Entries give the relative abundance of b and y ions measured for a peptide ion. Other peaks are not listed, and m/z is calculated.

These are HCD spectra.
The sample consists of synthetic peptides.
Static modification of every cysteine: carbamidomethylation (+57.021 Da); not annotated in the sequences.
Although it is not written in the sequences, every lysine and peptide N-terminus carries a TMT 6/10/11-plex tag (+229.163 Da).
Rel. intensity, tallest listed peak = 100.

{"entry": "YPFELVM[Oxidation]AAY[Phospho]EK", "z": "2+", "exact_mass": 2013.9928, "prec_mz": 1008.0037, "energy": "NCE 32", "peakList": [[376.276, 36, "y1"], [393.234, 100, "b1"], [490.286, 5, "b2"], [505.318, 9, "y2"], [637.355, 8, "b3"], [748.348, 13, "y3"], [766.397, 27, "b4"], [811.891, 11, "y11(2+)"], [819.385, 17, "y4"], [879.481, 21, "b5"], [890.422, 21, "y5"], [978.550, 25, "b6"], [1037.458, 12, "y6"], [1125.585, 4, "b7"], [1136.526, 8, "y7"], [1196.622, 3, "b8"], [1249.610, 6, "y8"], [1622.774, 13, "y11"]]}

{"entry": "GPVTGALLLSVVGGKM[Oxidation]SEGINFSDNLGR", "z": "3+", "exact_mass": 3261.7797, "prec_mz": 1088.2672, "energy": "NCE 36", "peakList": [[175.119, 16, "y1"], [232.140, 10, "y2"], [287.192, 31, "b1"], [345.224, 7, "y3"], [384.244, 3, "b2"], [459.267, 100, "y4"], [483.313, 25, "b3"], [574.294, 7, "y5"], [584.361, 20, "b4"], [641.382, 14, "b5"], [661.326, 11, "y6"], [712.419, 48, "b6"], [808.395, 10, "y7"], [825.503, 64, "b7"], [904.574, 30, "b15(2+)"], [906.959, 3, "y14(2+)"], [922.438, 18, "y8"], [935.470, 4, "y15(2+)"], [938.587, 50, "b8"], [963.981, 10, "y16(2+)"], [978.092, 3, "b16(2+)"], [1013.515, 7, "y17(2+)"], [1021.608, 2, "b17(2+)"], [1035.522, 5, "y9"], [1051.671, 28, "b9"], [1063.049, 2, "y18(2+)"], [1086.129, 8, "b18(2+)"], [1092.543, 33, "y10"], [1106.565, 5, "y19(2+)"], [1138.703, 21, "b10"], [1163.107, 4, "y20(2+)"], [1171.182, 4, "b20(2+)"], [1221.586, 13, "y11"], [1228.203, 3, "b21(2+)"], [1237.772, 7, "b11"], [1276.191, 2, "y22(2+)"], [1301.738, 2, "b22(2+)"], [1311.710, 1, "y23(2+)"], [1336.840, 16, "b12"], [1340.220, 2, "y24(2+)"], [1390.744, 2, "y25(2+)"], [1393.862, 4, "b13"], [1402.767, 8, "b24(2+)"], [1450.883, 3, "b14"], [1455.653, 2, "y13"], [1459.789, 1, "b25(2+)"], [1544.841, 4, "b27(2+)"], [1926.954, 3, "y16"]]}

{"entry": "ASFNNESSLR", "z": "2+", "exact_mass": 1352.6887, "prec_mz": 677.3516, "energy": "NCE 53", "peakList": [[175.119, 100, "y1"], [288.203, 12, "y2"], [301.207, 65, "b1"], [375.235, 7, "y3"], [388.239, 81, "b2"], [462.267, 19, "y4"], [535.308, 30, "b3"], [591.310, 2, "y5"], [649.351, 37, "b4"], [705.353, 2, "y6"], [763.394, 14, "b5"], [892.436, 3, "b6"]]}

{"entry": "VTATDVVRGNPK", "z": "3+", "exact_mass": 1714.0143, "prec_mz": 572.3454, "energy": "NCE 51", "peakList": [[237.168, 14, "y2(2+)"], [329.239, 70, "b1"], [376.276, 43, "y1"], [400.751, 3, "y5(2+)"], [430.286, 35, "b2"], [450.285, 2, "y6(2+)"], [473.328, 92, "y2"], [499.819, 16, "y7(2+)"], [501.323, 25, "b3"], [536.322, 2, "b8(2+)"], [557.333, 2, "y8(2+)"], [602.371, 10, "b4"], [607.856, 3, "y9(2+)"], [621.854, 2, "b10(2+)"], [643.375, 4, "y10(2+)"], [644.393, 19, "y4"], [693.899, 2, "y11(2+)"], [717.398, 100, "b5"], [800.494, 1, "y5"], [816.466, 14, "b6"], [915.535, 3, "b7"], [998.631, 1, "y7"]]}

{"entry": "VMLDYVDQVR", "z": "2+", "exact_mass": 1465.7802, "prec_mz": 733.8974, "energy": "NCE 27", "peakList": [[329.239, 33, "b1"], [402.246, 100, "y3"], [688.390, 67, "b4"], [779.405, 67, "y6"], [1065.549, 33, "b7"]]}

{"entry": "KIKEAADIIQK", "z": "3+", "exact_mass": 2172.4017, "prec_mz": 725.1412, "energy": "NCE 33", "peakList": [[376.276, 16, "y1"], [504.334, 16, "y2"], [529.389, 7, "b3(2+)"], [587.428, 7, "b1"], [593.910, 18, "b4(2+)"], [617.418, 13, "y3"], [629.429, 13, "b5(2+)"], [664.947, 9, "b6(2+)"], [700.512, 3, "b2"], [722.461, 100, "b7(2+)"], [730.502, 32, "y4"], [737.456, 4, "y9(2+)"], [779.003, 18, "b8(2+)"], [793.998, 6, "y10(2+)"], [835.545, 16, "b9(2+)"], [845.529, 7, "y5"], [899.574, 9, "b10(2+)"], [916.567, 5, "y6"], [987.604, 6, "y7"], [1116.646, 3, "y8"]]}

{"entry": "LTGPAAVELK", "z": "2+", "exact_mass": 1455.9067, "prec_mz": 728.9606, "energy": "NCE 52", "peakList": [[343.254, 100, "b1"], [376.276, 41, "y1"], [444.302, 42, "b2"], [489.360, 20, "y2"], [501.323, 48, "b3"], [598.376, 12, "b4"], [618.402, 8, "y3"], [669.413, 38, "b5"], [717.471, 4, "y4"], [740.450, 17, "b6"], [788.508, 2, "y5"], [839.519, 3, "b7"], [968.561, 2, "b8"]]}

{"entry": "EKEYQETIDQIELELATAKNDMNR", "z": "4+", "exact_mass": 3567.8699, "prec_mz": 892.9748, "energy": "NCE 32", "peakList": [[420.202, 67, "y3"], [568.821, 33, "b5(2+)"], [633.343, 67, "b6(2+)"], [681.872, 33, "y10(2+)"], [683.866, 67, "b7(2+)"], [740.408, 67, "b8(2+)"], [797.922, 100, "b9(2+)"], [802.935, 33, "y12(2+)"], [861.951, 100, "b10(2+)"], [867.456, 67, "y13(2+)"], [918.493, 33, "b11(2+)"], [923.998, 33, "y14(2+)"], [983.014, 67, "b12(2+)"], [988.028, 33, "y15(2+)"], [1045.541, 67, "y16(2+)"], [1104.078, 33, "b14(2+)"]]}

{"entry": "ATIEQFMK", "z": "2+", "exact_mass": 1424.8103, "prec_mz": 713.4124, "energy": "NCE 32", "peakList": [[301.207, 100, "b1"], [376.276, 99, "y1"], [402.255, 96, "b2"], [507.316, 73, "y2"], [515.339, 63, "b3"], [644.382, 97, "b4"], [654.385, 75, "y3"], [772.440, 88, "b5"], [782.443, 76, "y4"], [911.486, 92, "y5"], [919.509, 71, "b6"], [1024.570, 47, "y6"], [1050.549, 38, "b7"], [1125.618, 65, "y7"]]}

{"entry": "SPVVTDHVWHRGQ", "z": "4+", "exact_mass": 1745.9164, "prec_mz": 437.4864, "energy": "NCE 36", "peakList": [[147.076, 1, "y1"], [317.202, 100, "b1"], [360.199, 10, "y3"], [391.706, 2, "y6(2+)"], [414.255, 4, "b2"], [460.236, 16, "y7(2+)"], [497.258, 21, "y4"], [513.323, 49, "b3"], [517.749, 4, "y8(2+)"], [568.273, 16, "y9(2+)"], [612.392, 4, "b4"], [617.807, 11, "y10(2+)"], [683.337, 56, "y5"], [782.406, 23, "y6"], [919.465, 3, "y7"], [1034.491, 2, "y8"]]}